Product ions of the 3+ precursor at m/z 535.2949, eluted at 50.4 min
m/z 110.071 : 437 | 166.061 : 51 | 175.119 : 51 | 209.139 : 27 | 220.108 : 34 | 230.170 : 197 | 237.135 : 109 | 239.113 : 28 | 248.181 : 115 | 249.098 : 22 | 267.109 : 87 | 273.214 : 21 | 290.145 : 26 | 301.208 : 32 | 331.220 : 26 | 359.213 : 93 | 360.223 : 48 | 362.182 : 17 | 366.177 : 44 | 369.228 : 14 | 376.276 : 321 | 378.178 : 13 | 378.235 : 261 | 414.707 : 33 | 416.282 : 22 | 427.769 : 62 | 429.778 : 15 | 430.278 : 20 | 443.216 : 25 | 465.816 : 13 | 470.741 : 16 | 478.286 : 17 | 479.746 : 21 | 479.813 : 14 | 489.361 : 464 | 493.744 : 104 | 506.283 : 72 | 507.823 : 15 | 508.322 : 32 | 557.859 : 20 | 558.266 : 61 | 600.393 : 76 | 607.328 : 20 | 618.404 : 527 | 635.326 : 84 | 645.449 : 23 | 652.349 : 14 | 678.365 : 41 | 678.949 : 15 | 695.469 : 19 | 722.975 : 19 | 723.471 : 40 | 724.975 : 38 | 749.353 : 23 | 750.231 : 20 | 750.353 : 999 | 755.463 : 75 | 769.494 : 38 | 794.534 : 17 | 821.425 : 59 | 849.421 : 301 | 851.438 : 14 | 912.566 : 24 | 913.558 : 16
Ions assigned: y1 +K[TMT6plex] 376.276; y2 +L 489.361; y3 +E 618.404; y4 +H 755.463; y4++ 378.235; y5++ +V 427.769; b1 +[TMT6plex]-E 359.213; b2 +F 506.283; b3 +E 635.326; b4 +D 750.353; b5 +V 849.421; b6++ +H 493.744; b7++ +E 558.266; y3-H2O 600.393; y4-H2O++ 369.228; a1 331.220; a2 478.286; a3 607.328; a5 821.425; VH-CO internal 209.139; VH internal 237.135; HE-CO internal 239.113; HE-H2O internal 249.098; HE internal 267.109; VHE internal 366.177; H immonium 110.071; whole tag 230.170
Peptide: [TMT6plex]-EFEDVHELK[TMT6plex]
Assignment confidence: 99%
Modified residues: a TMT 6/10/11-plex tag on the N-terminus and a TMT 6/10/11-plex tag on K9 | Molecular formula: C67[13C]8H116N14[15N]2O22 | Monoisotopic mass: 1602.8659 Da | Share of listed intensity explained: 82% | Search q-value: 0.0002 | Measured neutral mass: 1602.863 Da | Residues the ladder does not order: none

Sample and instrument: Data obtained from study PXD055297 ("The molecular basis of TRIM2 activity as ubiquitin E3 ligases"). Species in the dataset: Homo sapiens and Mus musculus. Experimental condition: method: TMT isobaric labelling, high pH reversed-phase fractionation, nanoLC-MS/MS DDA; fraction: fraction 7. Digestion: trypsin. The method of fragmentation was HCD.